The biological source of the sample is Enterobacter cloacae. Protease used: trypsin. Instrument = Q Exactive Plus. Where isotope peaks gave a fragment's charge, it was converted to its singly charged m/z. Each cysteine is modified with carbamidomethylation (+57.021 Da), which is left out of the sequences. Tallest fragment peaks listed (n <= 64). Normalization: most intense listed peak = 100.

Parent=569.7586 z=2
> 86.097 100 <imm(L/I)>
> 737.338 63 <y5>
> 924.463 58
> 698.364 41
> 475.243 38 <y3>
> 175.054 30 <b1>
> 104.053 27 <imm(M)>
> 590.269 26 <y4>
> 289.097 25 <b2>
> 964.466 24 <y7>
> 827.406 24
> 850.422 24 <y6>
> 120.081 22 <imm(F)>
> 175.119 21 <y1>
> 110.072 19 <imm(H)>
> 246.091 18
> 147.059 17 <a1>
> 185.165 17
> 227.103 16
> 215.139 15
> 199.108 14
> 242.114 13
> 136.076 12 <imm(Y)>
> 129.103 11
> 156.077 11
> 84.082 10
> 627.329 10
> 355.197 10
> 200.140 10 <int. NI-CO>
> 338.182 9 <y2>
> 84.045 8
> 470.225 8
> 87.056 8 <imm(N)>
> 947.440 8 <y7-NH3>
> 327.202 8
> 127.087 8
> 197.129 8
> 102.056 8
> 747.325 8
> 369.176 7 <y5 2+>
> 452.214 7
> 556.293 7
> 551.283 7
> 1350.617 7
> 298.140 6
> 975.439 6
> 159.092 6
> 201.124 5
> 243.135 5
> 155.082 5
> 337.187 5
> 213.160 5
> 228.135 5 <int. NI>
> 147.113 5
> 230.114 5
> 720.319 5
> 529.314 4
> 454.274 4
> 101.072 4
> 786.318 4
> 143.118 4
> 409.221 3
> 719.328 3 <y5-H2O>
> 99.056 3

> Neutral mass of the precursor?
Using (m/z − 1.00728) × 2, the mass is 1137.503 Da.

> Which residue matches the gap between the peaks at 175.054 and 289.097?
The gap equals 114.043 and corresponds to asparagine (N), which has a residue mass of 114.043.

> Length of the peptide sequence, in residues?
The peptide is 8 residues long.

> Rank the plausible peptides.
- [Carbamyl]-MNIFDHYR (prob. 0.90)

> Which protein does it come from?
Serine/threonine kinase YeaG (WP5S18C02_19360, A0A6S5JWG9), residues 1 to 8 (shared; other genes: 8).

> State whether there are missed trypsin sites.
No, none.

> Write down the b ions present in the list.
b1 and b2.